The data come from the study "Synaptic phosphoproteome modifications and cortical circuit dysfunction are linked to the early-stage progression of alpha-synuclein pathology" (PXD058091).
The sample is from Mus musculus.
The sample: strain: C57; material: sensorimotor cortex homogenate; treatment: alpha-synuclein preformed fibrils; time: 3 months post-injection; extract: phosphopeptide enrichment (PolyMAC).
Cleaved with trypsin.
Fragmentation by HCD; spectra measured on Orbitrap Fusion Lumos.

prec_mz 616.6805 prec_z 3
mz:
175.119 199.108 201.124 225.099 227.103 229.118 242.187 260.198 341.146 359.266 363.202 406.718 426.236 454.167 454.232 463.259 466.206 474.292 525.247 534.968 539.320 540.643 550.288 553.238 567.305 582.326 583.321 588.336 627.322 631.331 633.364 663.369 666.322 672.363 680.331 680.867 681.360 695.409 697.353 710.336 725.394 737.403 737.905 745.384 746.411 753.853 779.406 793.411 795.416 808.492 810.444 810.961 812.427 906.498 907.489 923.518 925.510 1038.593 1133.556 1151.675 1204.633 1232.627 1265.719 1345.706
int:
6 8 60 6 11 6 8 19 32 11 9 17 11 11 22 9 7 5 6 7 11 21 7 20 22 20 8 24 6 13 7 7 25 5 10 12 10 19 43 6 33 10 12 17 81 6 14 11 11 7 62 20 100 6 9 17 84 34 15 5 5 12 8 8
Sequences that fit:
1. DIKPENLLISHNDVLK: 0.99
Formula: C82H138N22O26; Monoisotopic mass: 1847.0153 Da; Error: +2.4 ppm; Matched intensity: 72%; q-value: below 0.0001; Organism: Mus musculus; Order taken from the database: D1-I2, P4-E5, L15-K16
Fragment matches:
199.108 → int. PE-CO
201.124 → a2
225.099 → int. SH
227.103 → int. PE
229.118 → b2
242.187 → y2-H2O
260.198 → y2
341.146 → int. PEN
359.266 → y3
363.202 → y6^2
406.718 → y7^2
454.167 → int. SHND
454.232 → int. PENL
463.259 → y8^2
466.206 → int. HNDV
474.292 → y4
540.643 → y14^3
588.336 → y5
633.364 → y11^2
680.331 → b6-NH3
697.353 → b6
725.394 → y6
737.403 → y13-H2O^2
737.905 → y13-NH3^2
745.384 → b13^2
746.411 → y13^2
793.411 → b7-NH3
810.444 → b7
812.427 → y7
906.498 → b8-NH3
907.489 → y8-H2O
923.518 → b8
925.510 → y8
1038.593 → y9
1151.675 → y10
1265.719 → y11